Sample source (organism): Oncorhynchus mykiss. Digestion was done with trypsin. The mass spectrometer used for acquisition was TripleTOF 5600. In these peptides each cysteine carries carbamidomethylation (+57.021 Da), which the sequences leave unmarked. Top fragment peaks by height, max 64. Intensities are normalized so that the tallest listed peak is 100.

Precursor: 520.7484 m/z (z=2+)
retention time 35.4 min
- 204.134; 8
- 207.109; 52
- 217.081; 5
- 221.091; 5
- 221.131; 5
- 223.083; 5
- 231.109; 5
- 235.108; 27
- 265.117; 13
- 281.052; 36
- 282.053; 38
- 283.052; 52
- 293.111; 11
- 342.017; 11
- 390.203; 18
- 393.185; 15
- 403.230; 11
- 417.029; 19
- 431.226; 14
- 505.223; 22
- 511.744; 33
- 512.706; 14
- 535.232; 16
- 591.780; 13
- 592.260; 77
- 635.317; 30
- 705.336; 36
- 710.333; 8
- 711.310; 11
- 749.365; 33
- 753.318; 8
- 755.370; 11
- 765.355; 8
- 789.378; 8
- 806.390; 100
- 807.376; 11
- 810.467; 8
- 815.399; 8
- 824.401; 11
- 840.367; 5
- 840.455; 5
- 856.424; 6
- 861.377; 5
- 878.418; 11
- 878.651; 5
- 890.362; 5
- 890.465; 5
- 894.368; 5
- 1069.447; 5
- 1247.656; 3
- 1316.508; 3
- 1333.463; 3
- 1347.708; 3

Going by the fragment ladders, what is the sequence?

Charge 2+ and m/z 520.7484 put the neutral mass of the precursor at 1039.482 Da.

y fragments, read from the C-terminus, starting with one water and one proton (19.018):
y2 204.134: +185.116 = possibly G + K
y 390.203: +186.069 = possibly W, or A + D, or E + G
y 505.223: +115.020 = D
y 592.260: +87.037 = S
y 705.336: +113.076 = L/I
y 806.390: +101.054 = T
Subtract the last y ion from the whole peptide (MH+): 234.10 = possibly A + Y, or F + S, or H + P

The b series goes from the N-terminus, and its starting value is a proton (1.007):
b2 235.108: +234.101 = possibly A + Y, or F + S, or H + P
b 894.368: +659.260 = a gap, left open
The last b ion falls 128.11 short of MH+ minus water, which corresponds to K

From b 894.368, y 204.134 and the neutral mass: 57.01 = G

Result: [gap 234.101]TLSD[gap 186.069]GK, incomplete where a mass is shown. I and L are not distinguished.

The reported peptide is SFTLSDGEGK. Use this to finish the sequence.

SF weighs 234.100, for the gap of 234.101.
GE weighs 186.064, for the gap of 186.069.
The peptide's calculated mass is 1039.482 Da.

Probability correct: 99%
What each peak is: 204.134 y(2), 390.203 y(4), 505.223 y(5), 592.260 y(6), 705.336 y(7), 806.390 y(8), 235.108 b(2), 894.368 b(9), 789.378 y(8)-NH3, 431.226 b(4)-H2O, 207.109 a(2), 511.744 precursor-H2O(2+)